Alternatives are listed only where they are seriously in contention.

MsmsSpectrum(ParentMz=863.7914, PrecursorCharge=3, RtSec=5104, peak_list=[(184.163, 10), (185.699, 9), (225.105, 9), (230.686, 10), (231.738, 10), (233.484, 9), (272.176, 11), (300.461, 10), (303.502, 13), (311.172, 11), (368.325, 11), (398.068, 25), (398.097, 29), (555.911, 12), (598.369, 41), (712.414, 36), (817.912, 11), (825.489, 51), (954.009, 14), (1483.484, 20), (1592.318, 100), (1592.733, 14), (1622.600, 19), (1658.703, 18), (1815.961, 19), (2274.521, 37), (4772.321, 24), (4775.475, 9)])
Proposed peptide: FGTPLLVQDVESYDSILNPVLNR, 0.60
Peak assignments: NPV internal at 311.172, y5 at 598.369, y6 at 712.414, y7 at 825.489

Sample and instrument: The analysed material came from Schistosoma mansoni. Recorded for this sample: material: esophageal fragment; time: adult, 45 days after mouse infection. enzyme=trypsin.